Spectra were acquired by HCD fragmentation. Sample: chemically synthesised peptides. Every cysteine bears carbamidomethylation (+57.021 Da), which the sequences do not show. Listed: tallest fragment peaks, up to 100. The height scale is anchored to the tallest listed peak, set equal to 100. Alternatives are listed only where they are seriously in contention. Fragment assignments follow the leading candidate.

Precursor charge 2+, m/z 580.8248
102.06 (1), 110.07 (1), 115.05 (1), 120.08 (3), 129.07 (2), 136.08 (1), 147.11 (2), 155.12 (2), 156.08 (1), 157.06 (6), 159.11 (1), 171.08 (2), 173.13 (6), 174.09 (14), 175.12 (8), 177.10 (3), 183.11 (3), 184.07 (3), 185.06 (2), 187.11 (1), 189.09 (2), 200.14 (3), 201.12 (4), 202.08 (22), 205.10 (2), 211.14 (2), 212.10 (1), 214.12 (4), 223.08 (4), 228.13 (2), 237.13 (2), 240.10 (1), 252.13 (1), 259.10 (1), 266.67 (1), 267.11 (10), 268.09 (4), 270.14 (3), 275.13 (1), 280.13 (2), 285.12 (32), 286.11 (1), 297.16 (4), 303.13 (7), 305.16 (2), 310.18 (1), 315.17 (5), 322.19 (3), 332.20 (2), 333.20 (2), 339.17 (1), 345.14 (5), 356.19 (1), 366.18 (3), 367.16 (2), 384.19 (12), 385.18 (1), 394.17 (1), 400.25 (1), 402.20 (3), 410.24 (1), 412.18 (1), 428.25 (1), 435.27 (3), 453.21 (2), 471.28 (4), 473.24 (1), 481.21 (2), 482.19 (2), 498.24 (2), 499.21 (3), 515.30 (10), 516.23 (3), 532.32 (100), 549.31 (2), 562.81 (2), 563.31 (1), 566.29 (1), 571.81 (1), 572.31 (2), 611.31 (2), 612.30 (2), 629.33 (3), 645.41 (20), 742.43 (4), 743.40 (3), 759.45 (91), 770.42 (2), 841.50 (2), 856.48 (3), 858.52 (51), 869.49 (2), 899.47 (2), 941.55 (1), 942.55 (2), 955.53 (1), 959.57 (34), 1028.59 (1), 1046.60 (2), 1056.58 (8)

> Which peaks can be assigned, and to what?
y1: 175.12
y2: 322.19
y3: 435.27
y4: 532.32
y5: 645.41
y6: 759.45
y7: 858.52
y8: 959.57
y9: 1046.60
b2: 202.08
b3: 303.13
b4: 402.20
b6: 629.33
y2-NH3: 305.16
y4-NH3: 515.30
y6-NH3: 742.43
y7-NH3: 841.50
y8-H2O: 941.55
y8-H2O 2+: 471.28
y9-H2O: 1028.59
b2-H2O: 184.07
b2-NH3: 185.06
b3-H2O: 285.12
b3-NH3: 286.11
b4-H2O: 384.19
b5-NH3: 499.21
b6-H2O: 611.31
b6-NH3: 612.30
a2: 174.09
a3: 275.13
p-NH3 2+: 572.31
int ST-H2O: 171.08
int TV-CO: 173.13
int TV-H2O: 183.11
int ST: 189.09
int NI-CO: 200.14
int TV: 201.12
int IP: 211.14
int VN: 214.12
int NI: 228.13
int TVN-H2O: 297.16
int TVN: 315.17
int TVNI: 428.25
imm F: 120.08
y8-H2O isotope: 942.55

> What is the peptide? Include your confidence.
1. NSTVNIPLFR (almost certain, 99%)

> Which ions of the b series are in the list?
b2, b3, b4 and b6.

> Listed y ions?
y1, y2, y3, y4, y5, y6, y7, y8 and y9.